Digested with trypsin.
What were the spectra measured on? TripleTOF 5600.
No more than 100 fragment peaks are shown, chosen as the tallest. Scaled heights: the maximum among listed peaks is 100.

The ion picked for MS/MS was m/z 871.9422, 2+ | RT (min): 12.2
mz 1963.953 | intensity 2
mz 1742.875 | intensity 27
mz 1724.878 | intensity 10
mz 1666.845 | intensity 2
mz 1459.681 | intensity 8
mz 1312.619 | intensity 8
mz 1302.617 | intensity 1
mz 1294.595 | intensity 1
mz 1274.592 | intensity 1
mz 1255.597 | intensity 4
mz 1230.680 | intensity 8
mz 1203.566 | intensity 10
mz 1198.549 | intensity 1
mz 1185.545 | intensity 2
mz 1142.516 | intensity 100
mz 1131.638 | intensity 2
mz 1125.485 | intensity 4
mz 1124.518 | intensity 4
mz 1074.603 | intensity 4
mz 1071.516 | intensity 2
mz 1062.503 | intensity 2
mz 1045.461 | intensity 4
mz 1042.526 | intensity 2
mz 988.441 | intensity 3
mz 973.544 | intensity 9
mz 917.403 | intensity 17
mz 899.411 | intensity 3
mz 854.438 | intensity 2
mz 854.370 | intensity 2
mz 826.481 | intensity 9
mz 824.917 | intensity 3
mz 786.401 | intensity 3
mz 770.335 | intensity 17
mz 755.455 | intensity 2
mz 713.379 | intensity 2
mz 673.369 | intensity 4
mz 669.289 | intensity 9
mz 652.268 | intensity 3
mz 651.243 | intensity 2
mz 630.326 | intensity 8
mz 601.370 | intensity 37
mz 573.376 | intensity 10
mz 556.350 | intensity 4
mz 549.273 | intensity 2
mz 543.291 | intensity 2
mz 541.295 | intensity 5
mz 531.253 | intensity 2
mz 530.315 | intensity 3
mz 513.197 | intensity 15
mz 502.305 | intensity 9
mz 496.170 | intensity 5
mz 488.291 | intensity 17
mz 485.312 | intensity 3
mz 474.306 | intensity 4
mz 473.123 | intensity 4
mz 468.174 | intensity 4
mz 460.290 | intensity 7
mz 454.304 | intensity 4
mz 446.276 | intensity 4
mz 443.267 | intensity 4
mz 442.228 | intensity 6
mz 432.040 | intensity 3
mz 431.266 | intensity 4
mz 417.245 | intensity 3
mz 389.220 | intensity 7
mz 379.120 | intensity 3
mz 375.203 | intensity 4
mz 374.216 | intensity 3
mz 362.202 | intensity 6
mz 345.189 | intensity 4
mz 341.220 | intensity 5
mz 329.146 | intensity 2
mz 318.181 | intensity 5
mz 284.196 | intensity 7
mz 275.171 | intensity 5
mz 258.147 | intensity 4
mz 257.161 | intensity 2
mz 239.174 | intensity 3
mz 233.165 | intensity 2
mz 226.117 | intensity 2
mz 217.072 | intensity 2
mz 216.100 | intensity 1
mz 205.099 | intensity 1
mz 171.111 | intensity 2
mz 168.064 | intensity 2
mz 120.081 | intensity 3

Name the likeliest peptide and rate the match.
VAIFGLPGAFTGVC[Trioxidation]SQK
Chance of being right: 90%

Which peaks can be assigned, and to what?
120.081,Imm-F
171.111,b2
205.099,internal FG
216.100,internal SQ
226.117,internal PGA
257.161,y2-H2O
258.147,y2-NH3
275.171,y2
284.196,b3
318.181,internal IFG
362.202,y3
389.220,internal AIFG
431.266,b4
460.290,a5
488.291,b5
496.170,y4-NH3
513.197,y4
531.253,internal PGAFTG
573.376,a6
601.370,b6
652.268,y6-NH3
669.289,y6
755.455,b8
770.335,y7
826.481,b9
917.403,y8
973.544,b10
988.441,y9
1045.461,y10
1074.603,b11
1124.518,y11-H2O
1125.485,y11-NH3
1142.516,y11
1230.680,b13
1255.597,y12
1294.595,y13-H2O
1312.619,y13
1459.681,y14
1742.875,parent